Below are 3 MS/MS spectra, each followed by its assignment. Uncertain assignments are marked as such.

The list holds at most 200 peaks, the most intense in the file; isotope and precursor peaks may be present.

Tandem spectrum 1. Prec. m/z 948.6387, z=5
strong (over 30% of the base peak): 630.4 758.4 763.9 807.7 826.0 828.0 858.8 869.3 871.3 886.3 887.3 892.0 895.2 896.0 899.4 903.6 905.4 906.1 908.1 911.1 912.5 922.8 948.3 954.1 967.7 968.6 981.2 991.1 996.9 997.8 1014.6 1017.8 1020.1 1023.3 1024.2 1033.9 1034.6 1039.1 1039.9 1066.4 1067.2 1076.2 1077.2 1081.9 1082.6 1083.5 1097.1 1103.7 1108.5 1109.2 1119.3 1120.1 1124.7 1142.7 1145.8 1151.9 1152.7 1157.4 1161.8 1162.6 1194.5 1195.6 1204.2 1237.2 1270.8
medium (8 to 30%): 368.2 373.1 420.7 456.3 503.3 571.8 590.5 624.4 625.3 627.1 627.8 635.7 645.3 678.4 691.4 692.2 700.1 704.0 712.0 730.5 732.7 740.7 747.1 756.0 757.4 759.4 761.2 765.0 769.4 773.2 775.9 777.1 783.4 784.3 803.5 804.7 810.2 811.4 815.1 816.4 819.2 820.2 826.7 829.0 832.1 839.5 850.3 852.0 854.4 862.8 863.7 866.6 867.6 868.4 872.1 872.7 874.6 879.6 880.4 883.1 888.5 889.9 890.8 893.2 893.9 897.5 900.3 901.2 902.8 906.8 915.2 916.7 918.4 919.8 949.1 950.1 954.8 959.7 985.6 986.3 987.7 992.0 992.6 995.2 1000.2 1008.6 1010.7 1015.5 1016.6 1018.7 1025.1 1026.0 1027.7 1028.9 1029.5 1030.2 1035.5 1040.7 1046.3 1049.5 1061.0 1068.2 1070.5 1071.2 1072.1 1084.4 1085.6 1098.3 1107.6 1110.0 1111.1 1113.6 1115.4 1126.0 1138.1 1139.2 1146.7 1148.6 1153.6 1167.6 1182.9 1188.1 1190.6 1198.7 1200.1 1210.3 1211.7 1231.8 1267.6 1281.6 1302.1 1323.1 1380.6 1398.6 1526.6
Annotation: 1014.6 is b8, 886.3 is b7, 763.9 is b12^2, 828.0 is b13^2 or y15^2, 758.4 is b6, 1020.1 is b16^2, 1157.4 is y30^3, 630.4 is b5, 887.3 is b7 iso1, 892.0 is b14^2, 759.4 is b6 iso1, 1526.6 is b12, 1015.5 is b8 iso1, 1398.6 is b11, 456.3 is y4, 373.1 is b3
Best match: RSEEQQQQQQQQQQQQQQQQRPPPSS[Phospho]TSSSVADNNRPPSR, probability 0.25; or RSEEQQQQQQQQQQQQQQQQRPPPSSTS[Phospho]SSVADNNRPPSR, probability 0.20; or RSEEQQQQQQQQQQQQQQQQRPPPSST[Phospho]SSSVADNNRPPSR, probability 0.15; or RSEEQQQQQQQQQQQQQQQQRPPPS[Phospho]STSSSVADNNRPPSR, probability 0.15; or anything else, probability 0.25
Localization is not certain.

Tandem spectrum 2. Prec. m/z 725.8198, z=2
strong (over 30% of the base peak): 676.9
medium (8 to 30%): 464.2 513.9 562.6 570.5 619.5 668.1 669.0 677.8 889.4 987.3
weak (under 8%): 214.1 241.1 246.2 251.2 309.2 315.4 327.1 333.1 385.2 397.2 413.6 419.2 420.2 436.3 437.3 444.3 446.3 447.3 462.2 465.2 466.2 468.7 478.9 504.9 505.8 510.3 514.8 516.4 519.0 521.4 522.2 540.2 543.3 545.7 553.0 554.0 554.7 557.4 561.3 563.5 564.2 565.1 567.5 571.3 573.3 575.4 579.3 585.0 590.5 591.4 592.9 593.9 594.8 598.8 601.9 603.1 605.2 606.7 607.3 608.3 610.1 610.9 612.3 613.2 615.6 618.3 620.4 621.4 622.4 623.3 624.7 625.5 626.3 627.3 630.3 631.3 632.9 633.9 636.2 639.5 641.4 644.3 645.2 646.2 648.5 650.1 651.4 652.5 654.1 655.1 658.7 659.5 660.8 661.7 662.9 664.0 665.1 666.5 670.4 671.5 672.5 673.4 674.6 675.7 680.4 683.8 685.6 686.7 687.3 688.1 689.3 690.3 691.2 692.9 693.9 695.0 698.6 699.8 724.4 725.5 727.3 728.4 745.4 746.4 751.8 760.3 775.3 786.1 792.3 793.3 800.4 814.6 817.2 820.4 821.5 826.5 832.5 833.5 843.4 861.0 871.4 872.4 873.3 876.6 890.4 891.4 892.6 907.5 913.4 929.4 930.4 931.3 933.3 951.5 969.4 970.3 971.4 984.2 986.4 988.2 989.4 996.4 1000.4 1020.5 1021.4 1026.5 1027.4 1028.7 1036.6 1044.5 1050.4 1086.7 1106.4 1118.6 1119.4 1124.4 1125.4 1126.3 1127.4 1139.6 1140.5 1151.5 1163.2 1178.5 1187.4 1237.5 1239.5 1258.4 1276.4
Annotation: 676.9 is prec-H3PO4^2, 513.9 is y10-H3PO4^2, 889.4 is y9-H3PO4, 619.5 is y11^2, 562.6 is y10^2, 570.5 is y11-H3PO4^2, 987.3 is y9, 464.2 is b4, 630.3 is y6-H2O, 1026.5 is y10-H3PO4, 561.3 is y5, 1124.4 is y10, 462.2 is y4, 891.4 is b9-H3PO4, 988.2 is y9 iso1, 327.1 is b3, 792.3 is b8-H3PO4, 1125.4 is y10 iso1, 1027.4 is y10-H3PO4 iso1, 333.1 is y3, 930.4 is y8, 989.4 is b9, 465.2 is b4 iso1, 931.3 is y8 iso1, 793.3 is b8-H3PO4 iso1
Best match: NVIHGS[Phospho]DSVESAR, probability 0.95; or NVIHGSDS[Phospho]VESAR, probability 0.05
Localization is not certain.

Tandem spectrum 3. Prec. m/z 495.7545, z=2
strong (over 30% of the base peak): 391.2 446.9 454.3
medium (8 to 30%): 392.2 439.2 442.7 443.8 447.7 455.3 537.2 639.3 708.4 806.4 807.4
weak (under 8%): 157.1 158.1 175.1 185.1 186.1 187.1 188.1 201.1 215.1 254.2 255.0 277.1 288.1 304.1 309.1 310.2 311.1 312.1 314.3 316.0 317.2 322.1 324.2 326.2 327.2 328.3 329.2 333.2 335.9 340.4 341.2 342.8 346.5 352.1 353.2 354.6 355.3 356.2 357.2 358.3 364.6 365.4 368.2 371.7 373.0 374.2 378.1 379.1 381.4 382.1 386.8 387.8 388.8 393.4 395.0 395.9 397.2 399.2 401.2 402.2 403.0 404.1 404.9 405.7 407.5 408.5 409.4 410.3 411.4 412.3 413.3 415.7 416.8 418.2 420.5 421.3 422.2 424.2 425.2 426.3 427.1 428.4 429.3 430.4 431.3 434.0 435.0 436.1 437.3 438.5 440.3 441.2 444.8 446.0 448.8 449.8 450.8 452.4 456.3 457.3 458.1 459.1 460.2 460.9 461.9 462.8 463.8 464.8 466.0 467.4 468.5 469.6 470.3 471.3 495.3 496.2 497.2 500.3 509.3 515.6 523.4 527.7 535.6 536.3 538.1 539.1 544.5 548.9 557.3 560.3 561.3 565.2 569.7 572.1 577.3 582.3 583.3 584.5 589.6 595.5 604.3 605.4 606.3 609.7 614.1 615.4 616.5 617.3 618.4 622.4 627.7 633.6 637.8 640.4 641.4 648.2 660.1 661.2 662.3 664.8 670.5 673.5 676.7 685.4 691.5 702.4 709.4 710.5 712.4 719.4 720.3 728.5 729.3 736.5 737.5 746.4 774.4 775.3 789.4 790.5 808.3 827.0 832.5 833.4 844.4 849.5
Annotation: 391.2 is b4-H2O, 446.9 is prec-H3PO4^2, 454.3 is y4, 806.4 is y7, 392.2 is b4-H2O iso1, 439.2 is b5-H3PO4, 537.2 is b5, 708.4 is y7-H3PO4, 455.3 is y4 iso1, 807.4 is y7 iso1, 639.3 is y6, 352.1 is b3, 640.4 is y6 iso1, 440.3 is b5-H3PO4 iso1, 157.1 is a2, 185.1 is b2, 709.4 is y7-H3PO4 iso1, 437.3 is y4-NH3, 538.1 is b5 iso1, 254.2 is b3-H3PO4, 746.4 is b8-H3PO4, 357.2 is y3
Best match: ALS[Phospho]GQPPLK, probability 0.98

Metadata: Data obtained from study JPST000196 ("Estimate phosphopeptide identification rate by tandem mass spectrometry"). The specimen is from Arabidopsis thaliana. Phosphopeptides enriched from whole plant cell extracts, dephosphorylated, in vitro kinase reaction with 16O4-/18O4-ATP, mixed, phosphopeptide re-enrichment, LC-MS/MS on LTQ Orbitrap Velos. Digestion was done with trypsin. Instrument used: LTQ Orbitrap Velos. Fragment m/z values are accurate only to about 0.5.